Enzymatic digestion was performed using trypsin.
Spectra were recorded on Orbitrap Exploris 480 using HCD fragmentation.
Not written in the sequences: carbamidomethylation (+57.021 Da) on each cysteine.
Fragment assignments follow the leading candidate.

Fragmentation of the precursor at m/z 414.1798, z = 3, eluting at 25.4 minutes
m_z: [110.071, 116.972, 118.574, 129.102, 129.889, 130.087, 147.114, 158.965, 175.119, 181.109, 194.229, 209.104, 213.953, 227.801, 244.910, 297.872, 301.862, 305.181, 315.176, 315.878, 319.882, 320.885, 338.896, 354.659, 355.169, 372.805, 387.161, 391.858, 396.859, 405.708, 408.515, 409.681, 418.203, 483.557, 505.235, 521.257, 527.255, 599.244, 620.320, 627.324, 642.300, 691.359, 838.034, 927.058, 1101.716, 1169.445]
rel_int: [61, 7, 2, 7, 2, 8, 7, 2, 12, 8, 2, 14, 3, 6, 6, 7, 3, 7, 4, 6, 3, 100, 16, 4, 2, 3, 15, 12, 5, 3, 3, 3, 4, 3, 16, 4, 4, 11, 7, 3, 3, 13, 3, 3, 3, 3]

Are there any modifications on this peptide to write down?
Negative.

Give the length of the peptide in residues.
Residues: 10.

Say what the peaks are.
175.119 is y1, 418.203 is y3, 505.235 is y4, 642.300 is y5, 387.161 is b3, 599.244 is b5, 110.071 is imm(H)

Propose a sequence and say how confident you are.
{"DRDPDHSQDR": "98%"}
Apparently also in the isolation window: HAVSEGTK, 2+, precursor 414.71. Ions: 147.114 is y1, 209.104 is b2, 305.181 is y3, 521.257 is y5, 620.320 is y6, 691.359 is y7